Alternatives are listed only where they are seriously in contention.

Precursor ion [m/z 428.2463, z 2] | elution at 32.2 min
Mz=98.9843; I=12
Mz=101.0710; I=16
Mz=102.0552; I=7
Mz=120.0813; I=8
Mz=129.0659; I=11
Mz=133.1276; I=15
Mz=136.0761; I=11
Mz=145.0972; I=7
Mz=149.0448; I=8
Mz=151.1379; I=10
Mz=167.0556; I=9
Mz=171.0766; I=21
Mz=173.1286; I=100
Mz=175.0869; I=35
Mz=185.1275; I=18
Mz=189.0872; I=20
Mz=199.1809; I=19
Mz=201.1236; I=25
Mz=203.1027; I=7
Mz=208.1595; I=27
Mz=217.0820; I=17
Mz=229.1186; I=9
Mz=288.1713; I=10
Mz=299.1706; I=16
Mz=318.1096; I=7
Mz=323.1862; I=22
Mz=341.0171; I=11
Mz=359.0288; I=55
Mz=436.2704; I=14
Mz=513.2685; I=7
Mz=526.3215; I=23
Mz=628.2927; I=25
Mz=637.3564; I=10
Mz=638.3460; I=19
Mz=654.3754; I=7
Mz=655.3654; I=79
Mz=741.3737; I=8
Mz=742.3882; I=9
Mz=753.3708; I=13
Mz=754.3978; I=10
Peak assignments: 102.0552 immonium E, 173.1286 a2, 185.1275 y1, 201.1236 b2, 526.3215 y4, 637.3564 y5-H2O, 638.3460 y5-NH3, 655.3654 y5
Interpretation: TVEVLER(+10) 95%
Mass error: +5.1 ppm
Share of listed intensity explained: 37%
Bond coverage: 3 of 6
Stretches of unproven order: T1-V2, V4-E6

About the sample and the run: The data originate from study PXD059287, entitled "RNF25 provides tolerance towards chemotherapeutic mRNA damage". Sample from Homo sapiens. Sample details: strain: HAP1; material: cells; dose: 5 µM; time: 4 hours; extract: diGly (ubiquitin remnant) peptide enrichment. Cleaved with trypsin. Acquired on Q Exactive Plus with HCD.